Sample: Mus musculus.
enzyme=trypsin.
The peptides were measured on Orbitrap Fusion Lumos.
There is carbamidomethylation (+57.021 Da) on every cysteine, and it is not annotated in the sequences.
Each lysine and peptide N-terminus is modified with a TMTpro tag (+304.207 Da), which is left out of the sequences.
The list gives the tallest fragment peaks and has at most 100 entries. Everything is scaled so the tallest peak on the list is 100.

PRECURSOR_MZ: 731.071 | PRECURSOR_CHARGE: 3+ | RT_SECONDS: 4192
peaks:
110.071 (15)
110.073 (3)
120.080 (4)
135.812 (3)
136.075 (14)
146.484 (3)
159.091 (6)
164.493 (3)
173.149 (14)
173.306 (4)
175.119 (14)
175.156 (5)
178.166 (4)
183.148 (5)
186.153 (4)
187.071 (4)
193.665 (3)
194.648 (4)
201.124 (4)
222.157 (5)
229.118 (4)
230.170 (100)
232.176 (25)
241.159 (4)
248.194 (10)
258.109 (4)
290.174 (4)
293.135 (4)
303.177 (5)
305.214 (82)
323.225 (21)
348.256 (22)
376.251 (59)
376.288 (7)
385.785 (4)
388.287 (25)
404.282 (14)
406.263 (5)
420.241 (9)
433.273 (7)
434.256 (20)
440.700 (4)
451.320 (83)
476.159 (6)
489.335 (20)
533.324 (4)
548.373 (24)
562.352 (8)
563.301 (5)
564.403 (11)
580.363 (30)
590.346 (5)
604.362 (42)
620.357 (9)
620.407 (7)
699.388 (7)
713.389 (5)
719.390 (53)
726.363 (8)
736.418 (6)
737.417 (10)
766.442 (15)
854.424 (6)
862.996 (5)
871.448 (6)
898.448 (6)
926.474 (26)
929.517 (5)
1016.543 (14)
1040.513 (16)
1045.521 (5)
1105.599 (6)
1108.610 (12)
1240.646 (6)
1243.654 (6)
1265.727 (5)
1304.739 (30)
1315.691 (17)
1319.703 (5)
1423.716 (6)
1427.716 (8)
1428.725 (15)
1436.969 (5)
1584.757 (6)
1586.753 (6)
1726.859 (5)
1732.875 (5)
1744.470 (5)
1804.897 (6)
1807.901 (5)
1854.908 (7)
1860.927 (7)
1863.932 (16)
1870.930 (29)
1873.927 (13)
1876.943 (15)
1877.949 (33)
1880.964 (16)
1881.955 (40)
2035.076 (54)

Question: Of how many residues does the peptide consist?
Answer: The peptide has 10 residues.

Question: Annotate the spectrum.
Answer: y1 451.320, y2 580.363, y3 766.442, y4 926.474, y5 1040.513, b1 376.251, b2 489.335, b3 604.362, b4 719.390, b6 1265.727, b7^2 713.389, y2-H2O 562.352, a1 348.256, int CWE 476.159, imm W 159.091, cleaved tag 305.214

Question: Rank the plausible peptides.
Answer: ALDDKNCWEK, 99%

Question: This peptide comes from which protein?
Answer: Coatomer subunit alpha (Copa, Q8CIE6), residues 667 to 676.